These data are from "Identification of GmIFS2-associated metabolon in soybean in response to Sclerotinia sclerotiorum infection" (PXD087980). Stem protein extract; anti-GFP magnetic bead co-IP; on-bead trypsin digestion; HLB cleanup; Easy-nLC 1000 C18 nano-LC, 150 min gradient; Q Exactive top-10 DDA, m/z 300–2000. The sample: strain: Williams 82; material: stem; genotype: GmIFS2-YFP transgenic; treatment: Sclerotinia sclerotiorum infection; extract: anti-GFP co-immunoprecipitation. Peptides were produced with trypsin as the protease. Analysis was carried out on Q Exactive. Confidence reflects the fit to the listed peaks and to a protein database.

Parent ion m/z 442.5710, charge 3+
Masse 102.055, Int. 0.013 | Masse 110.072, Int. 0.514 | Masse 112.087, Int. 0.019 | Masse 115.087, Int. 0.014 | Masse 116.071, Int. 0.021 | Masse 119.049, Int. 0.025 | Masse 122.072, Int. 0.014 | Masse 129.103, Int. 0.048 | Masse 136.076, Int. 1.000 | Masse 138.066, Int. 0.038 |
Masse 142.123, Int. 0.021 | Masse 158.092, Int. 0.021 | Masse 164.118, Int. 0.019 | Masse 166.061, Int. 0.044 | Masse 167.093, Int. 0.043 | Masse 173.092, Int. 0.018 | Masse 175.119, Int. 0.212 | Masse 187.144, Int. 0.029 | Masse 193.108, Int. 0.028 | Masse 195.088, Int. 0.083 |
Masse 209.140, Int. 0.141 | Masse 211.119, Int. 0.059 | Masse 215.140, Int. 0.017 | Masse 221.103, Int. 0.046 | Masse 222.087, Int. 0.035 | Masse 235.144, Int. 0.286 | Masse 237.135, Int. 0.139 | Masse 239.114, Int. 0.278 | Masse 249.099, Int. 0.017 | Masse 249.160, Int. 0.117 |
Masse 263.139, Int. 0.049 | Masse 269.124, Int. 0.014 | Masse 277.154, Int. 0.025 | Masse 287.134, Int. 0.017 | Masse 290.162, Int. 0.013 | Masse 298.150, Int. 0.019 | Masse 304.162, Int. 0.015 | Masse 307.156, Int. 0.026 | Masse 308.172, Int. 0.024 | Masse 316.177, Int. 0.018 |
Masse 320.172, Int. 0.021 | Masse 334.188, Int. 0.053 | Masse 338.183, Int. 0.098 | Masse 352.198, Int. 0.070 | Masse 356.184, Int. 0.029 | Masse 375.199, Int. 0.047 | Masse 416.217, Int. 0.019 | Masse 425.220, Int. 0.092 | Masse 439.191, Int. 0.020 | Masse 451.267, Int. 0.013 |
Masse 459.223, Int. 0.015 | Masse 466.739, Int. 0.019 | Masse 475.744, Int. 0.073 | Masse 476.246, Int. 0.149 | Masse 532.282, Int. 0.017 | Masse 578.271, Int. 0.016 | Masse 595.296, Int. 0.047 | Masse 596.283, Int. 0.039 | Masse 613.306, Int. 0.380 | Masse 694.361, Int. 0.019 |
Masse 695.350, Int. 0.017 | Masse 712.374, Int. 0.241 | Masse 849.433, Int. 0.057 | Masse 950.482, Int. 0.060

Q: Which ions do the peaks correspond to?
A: 136.076 Imm-Y; 110.072 Imm-H; 613.306 y5; 235.144 a2; 239.114 internal-TH; 712.374 y6; 175.119 y1; 476.246 y4; 209.140 internal-HV-CO; 237.135 internal-HV; 249.160 internal-YI-CO; 338.183 internal-THV; 425.220 y7(2+); 475.744 y8(2+); 352.198 internal-ITH; 950.482 y8; 211.119 internal-TH-CO; 849.433 y7; 334.188 internal-ITH-H2O; 263.139 b2; 595.296 y5-H2O; 375.199 y3; 221.103 internal-TH-H2O; 596.283 y5-NH3; 187.144 internal-IT-CO; 307.156 y5(2+); 277.154 internal-YI; 158.092 y1-NH3; 320.172 internal-THV-H2O; 439.191 internal-HTAE; 298.150 y5-H2O(2+); 694.361 y6-H2O; 112.087 Imm-R-NH3; 466.739 y8-H2O(2+); 416.217 y7-H2O(2+); 173.092 internal-TA; 287.134 y2-NH3; 215.140 internal-IT; 695.350 y6-NH3; 532.282 y9(2+); 304.162 y2; 459.223 y4-NH3; 451.267 internal-ITHV; 102.055 Imm-E

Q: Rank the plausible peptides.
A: VYITHVHTAER
Confidence: 99%
Alternatives: n/a

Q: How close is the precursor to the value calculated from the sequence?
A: Using the theoretical m/z of 442.5702, one obtains an error of +1.8 ppm.